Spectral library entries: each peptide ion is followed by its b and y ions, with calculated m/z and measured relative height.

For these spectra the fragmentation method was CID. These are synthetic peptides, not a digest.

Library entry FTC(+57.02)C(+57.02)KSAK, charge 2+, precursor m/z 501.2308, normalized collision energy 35
    147.113[6] <y1>
    217.142[1] <y4^2>
    218.150[6] <y2>
    249.123[21] <b2>
    297.157[1] <y5^2>
    305.182[18] <y3>
    349.143[2] <b5^2>
    377.173[68] <y6^2>
    392.659[11] <b6^2>
    409.154[41] <b3>
    427.697[71] <y7^2>
    428.178[35] <b7^2>
    433.277[15] <y4>
    569.185[8] <b4>
    593.308[31] <y5>
    697.280[9] <b5>
    753.338[100] <y6>
    784.312[8] <b6>
    854.386[26] <y7>
    855.349[40] <b7>

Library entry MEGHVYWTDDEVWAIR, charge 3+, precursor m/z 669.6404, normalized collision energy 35
    228.089[1] <b4^2>
    261.090[3] <b2>
    273.163[4] <y4^2>
    288.203[12] <y2>
    318.112[1] <b3>
    322.698[5] <y5^2>
    359.155[26] <b6^2>
    359.240[26] <y3>
    387.219[2] <y6^2>
    444.732[3] <y7^2>
    452.195[4] <b7^2>
    455.171[4] <b4>
    502.246[2] <y8^2>
    502.718[6] <b8^2>
    545.319[100] <y4>
    552.770[7] <y9^2>
    554.239[6] <b5>
    560.232[17] <b9^2>
    617.745[19] <b10^2>
    644.388[28] <y5>
    645.809[23] <y10^2>
    682.267[35] <b11^2>
    717.302[18] <b6>
    727.341[6] <y11^2>
    731.801[70] <b12^2>
    773.430[9] <y6>
    776.875[2] <y12^2>
    824.840[23] <b13^2>
    845.405[2] <y13^2>
    860.359[30] <b14^2>
    873.915[4] <y14^2>
    888.457[13] <y7>
    903.382[14] <b7>
    916.901[12] <b15^2>
    938.437[8] <y15^2>
    1003.484[11] <y8>
    1004.429[10] <b8>
    1104.532[6] <y9>
    1119.456[4] <b9>
    1234.483[2] <b10>
    1290.611[1] <y10>
    1363.526[4] <b11>
    1462.594[2] <b12>

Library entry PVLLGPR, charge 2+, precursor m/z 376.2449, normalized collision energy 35
    175.119[1] <y1>
    197.128[36] <b2>
    272.172[3] <y2>
    278.184[1] <y5^2>
    310.213[24] <b3>
    327.719[1] <y6^2>
    329.193[35] <y3>
    423.297[11] <b4>
    442.277[30] <y4>
    480.318[1] <b5>
    555.361[100] <y5>
    577.371[1] <b6>
    654.430[7] <y6>

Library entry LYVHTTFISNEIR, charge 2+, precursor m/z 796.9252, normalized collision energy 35
    277.155[5] <b2>
    288.203[14] <y2>
    358.192[19] <b6^2>
    366.206[1] <y6^2>
    376.223[2] <b3>
    417.246[5] <y3>
    488.269[8] <b8^2>
    490.264[3] <y8^2>
    513.282[28] <b4>
    531.289[13] <y4>
    609.317[74] <y10^2>
    614.330[25] <b5>
    618.321[47] <y5>
    653.327[4] <b11^2>
    658.852[47] <y11^2>
    715.377[14] <b6>
    731.405[37] <y6>
    740.383[10] <y12^2>
    862.446[17] <b7>
    878.473[40] <y7>
    975.530[23] <b8>
    979.521[76] <y8>
    1062.562[11] <b9>
    1080.568[100] <y9>
    1176.605[3] <b10>
    1217.627[44] <y10>
    1305.647[15] <b11>
    1316.696[9] <y11>
    1418.731[19] <b12>

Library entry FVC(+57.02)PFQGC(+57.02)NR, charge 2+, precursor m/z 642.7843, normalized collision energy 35
    247.144[5] <b2>
    289.162[1] <y2>
    391.174[1] <y6^2>
    407.175[29] <b3>
    439.701[2] <y7^2>
    449.193[1] <y3>
    504.228[1] <b4>
    506.214[10] <y4>
    519.716[100] <y8^2>
    569.250[2] <y9^2>
    634.273[9] <y5>
    651.296[1] <b5>
    779.354[5] <b6>
    781.341[2] <y6>
    836.376[1] <b7>
    878.394[76] <y7>
    996.407[1] <b8>
    1038.424[18] <y8>
    1110.450[1] <b9>
    1137.493[3] <y9>

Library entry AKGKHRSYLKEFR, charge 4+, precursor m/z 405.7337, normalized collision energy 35
    129.084[11] <b3^2>
    129.090[11] <b4^3>
    161.597[1] <y2^2>
    175.119[2] <y1>
    193.132[1] <b4^2>
    200.139[2] <b2>
    226.119[1] <y3^2>
    255.821[1] <b7^3>
    257.161[1] <b3>
    261.661[1] <b5^2>
    290.166[1] <y4^2>
    310.175[1] <b8^3>
    322.187[10] <y2>
    346.708[1] <y5^2>
    347.870[2] <b9^3>
    366.873[2] <y8^3>
    383.228[1] <b7^2>
    385.256[3] <b4>
    390.568[9] <b10^3>
    412.560[4] <y9^3>
    428.240[3] <y6^2>
    433.582[5] <b11^3>
    451.230[13] <y3>
    455.258[3] <y10^3>
    464.759[1] <b8^2>
    471.756[1] <y7^2>
    474.265[100] <y11^3>
    482.605[1] <b12^3>
    516.963[14] <y12^3>
    521.301[9] <b9^2>
    549.806[4] <y8^2>
    579.325[3] <y4>
    585.349[6] <b10^2>
    618.336[5] <y9^2>
    678.416[1] <b6>
    682.383[1] <y10^2>
    692.409[1] <y5>
    710.894[1] <y11^2>
    723.404[1] <b12^2>
    765.448[1] <b7>
    855.472[1] <y6>
    928.511[1] <b8>
    942.504[1] <y7>
    1041.595[1] <b9>

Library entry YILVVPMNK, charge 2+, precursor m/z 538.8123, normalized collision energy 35
    245.128[1] <y4^2>
    261.156[1] <y2>
    277.155[36] <b2>
    294.662[1] <y5^2>
    344.197[1] <y6^2>
    390.239[19] <b3>
    392.196[1] <y3>
    400.739[7] <y7^2>
    457.281[1] <y8^2>
    489.249[61] <y4>
    489.307[61] <b4>
    588.317[60] <y5>
    588.376[60] <b5>
    685.428[1] <b6>
    687.386[30] <y6>
    800.470[100] <y7>
    816.469[1] <b7>
    913.554[1] <y8>
    930.512[2] <b8>

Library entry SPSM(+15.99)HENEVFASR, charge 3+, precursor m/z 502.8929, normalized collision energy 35
    167.098[1] <y3^2>
    175.119[1] <y1>
    185.092[5] <b2>
    240.632[7] <y4^2>
    262.151[6] <y2>
    272.124[1] <b3>
    278.613[1] <b5^2>
    290.166[3] <y5^2>
    333.188[20] <y3>
    343.134[2] <b6^2>
    400.156[7] <b7^2>
    411.709[1] <y7^2>
    419.159[1] <b4>
    464.677[34] <b8^2>
    476.230[3] <y8^2>
    480.257[100] <y4>
    514.211[30] <b9^2>
    544.760[4] <y9^2>
    556.218[3] <b5>
    579.325[25] <y5>
    587.745[9] <b10^2>
    618.277[3] <y10^2>
    623.264[2] <b11^2>
    661.793[32] <y11^2>
    666.780[2] <b12^2>
    685.261[3] <b6>
    708.367[4] <y6>
    710.320[3] <y12^2>
    799.304[1] <b7>
    822.410[2] <y7>
    928.346[9] <b8>
    951.453[1] <y8>
    1027.415[4] <b9>
    1088.512[1] <y9>

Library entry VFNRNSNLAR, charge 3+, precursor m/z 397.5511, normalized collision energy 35
    123.582[1] <y2^2>
    175.119[3] <y1>
    180.124[1] <y3^2>
    237.145[2] <y4^2>
    246.156[11] <y2>
    247.144[16] <b2>
    259.148[2] <b4^2>
    280.661[2] <y5^2>
    316.169[3] <b5^2>
    359.240[39] <y3>
    361.187[5] <b3>
    472.755[100] <y8^2>
    473.249[80] <b8^2>
    473.283[80] <y4>
    517.288[2] <b4>
    546.289[71] <y9^2>
    560.315[3] <y5>
    631.331[2] <b5>
    674.358[1] <y6>
    718.363[1] <b6>
    832.406[1] <b7>